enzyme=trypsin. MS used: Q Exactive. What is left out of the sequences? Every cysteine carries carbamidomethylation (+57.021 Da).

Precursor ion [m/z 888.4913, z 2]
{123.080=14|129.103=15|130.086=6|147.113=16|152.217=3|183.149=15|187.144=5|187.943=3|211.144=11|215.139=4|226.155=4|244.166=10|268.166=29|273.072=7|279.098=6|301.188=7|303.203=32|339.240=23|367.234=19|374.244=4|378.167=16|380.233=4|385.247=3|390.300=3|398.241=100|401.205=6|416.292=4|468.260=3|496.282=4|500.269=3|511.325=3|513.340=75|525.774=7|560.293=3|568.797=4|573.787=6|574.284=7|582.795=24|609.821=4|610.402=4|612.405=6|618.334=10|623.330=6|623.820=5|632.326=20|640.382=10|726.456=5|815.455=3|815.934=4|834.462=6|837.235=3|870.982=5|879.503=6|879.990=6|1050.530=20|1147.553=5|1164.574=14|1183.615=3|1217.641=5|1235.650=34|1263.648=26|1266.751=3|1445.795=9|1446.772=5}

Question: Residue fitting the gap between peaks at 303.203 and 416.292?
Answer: The spacing comes out at 113.089. That corresponds to leucine or isoleucine (L/I), residue mass 113.084.

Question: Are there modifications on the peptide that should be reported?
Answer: The answer is no.

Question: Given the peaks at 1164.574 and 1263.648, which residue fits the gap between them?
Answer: Difference 99.074, in line with valine (V) (residue mass 99.068).

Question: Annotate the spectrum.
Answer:
y1+: 147.11
y3+: 303.20
y4+: 416.29
y5+: 513.34
y6+: 612.41
y7+: 726.46
y11++: 568.80
b4+: 511.33
b5+: 640.38
b7+: 834.46
b8++: 468.26
b9+: 1050.53
b9++: 525.77
b10+: 1164.57
b10++: 582.80
b11+: 1263.65
b11++: 632.33
b15++: 815.46
y1-H2O+: 129.10
y1-NH3+: 130.09
y11-NH3++: 560.29
y15-NH3++: 815.93
b10-NH3+: 1147.55
b10-H2O++: 573.79
b10-NH3++: 574.28
b11-H2O++: 623.33
b11-NH3++: 623.82
a11+: 1235.65
precursor-H2O++: 879.50
precursor-NH3++: 879.99
int. PI-CO: 183.15
int. PI: 211.14
int. PIG: 268.17
int. VPIG: 367.23

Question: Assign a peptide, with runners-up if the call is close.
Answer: QIRIEGHTDNVPIGVK, probability 0.99

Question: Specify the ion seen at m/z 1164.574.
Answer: m/z 1164.574 is due to b10+, that is, the first 10 residues (QIRIEGHTDN), charge 1+.

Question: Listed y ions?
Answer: y1, y3, y4, y5, y6, y7 and y11.

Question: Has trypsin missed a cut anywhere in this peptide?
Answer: The sequence shows 1: after R3.

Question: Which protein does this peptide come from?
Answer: OmpA-like domain-containing protein (NITMOv2_2507, A0A0K2GD97), residues 421 to 436.